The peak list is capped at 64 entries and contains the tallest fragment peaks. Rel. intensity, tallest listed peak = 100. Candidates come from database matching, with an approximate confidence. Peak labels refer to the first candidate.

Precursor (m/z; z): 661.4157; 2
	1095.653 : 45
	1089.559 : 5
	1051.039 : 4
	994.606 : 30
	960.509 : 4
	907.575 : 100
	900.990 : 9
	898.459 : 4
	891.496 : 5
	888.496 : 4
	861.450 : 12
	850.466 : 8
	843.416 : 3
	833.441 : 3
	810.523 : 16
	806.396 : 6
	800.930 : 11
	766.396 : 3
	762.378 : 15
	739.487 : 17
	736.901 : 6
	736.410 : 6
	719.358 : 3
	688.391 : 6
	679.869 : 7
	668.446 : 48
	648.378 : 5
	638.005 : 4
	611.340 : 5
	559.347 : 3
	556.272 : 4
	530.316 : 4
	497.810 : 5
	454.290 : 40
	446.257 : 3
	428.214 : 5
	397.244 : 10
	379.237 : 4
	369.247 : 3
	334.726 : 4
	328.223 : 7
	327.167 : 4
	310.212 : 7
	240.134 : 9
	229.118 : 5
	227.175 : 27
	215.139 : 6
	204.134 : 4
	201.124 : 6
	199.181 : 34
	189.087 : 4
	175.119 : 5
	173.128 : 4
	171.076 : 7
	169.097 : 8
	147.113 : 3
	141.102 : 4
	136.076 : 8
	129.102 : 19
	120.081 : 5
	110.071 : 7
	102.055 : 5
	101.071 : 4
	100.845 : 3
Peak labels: y1 (175.119), y6 (668.446), y6^2 (334.726), y7 (739.487), y8 (810.523), y9 (907.575), y9^2 (454.290), y10 (994.606), y10^2 (497.810), y11 (1095.653), b2 (227.175), b3 (328.223), b3-18 (310.212), b4-18 (397.244), a2 (199.181), int(PA-28) (141.102), int(PA) (169.097), int(TS-18) (171.076), int(TS) (189.087), int(LT) (215.139), int(PAA) (240.134), int(SPAA) (327.167)
Potential peptides:
1. LLTSPAAPIVLAR (confidence 0.99)
Mods: none
Chemical formula: C61H108N16O16
Calculated mass: 1320.8129 Da
Precursor mass error: +3.0 ppm
Share of listed intensity explained: 65%
Bond coverage: 7 of 12
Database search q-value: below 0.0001
Neutral mass: 1320.817 Da
Order not shown by the fragments: P8-A12

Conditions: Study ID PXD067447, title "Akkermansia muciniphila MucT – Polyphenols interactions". Origin (species): Akkermansia muciniphila ATCC BAA-835. Experimental condition: strain: MucT (ATCC BAA-835); material: cells; medium: basal medium; treatment: vehicle control; time: 12 h. For digestion, trypsin was used. Instrument = Orbitrap Exploris 480; fragmentation = HCD.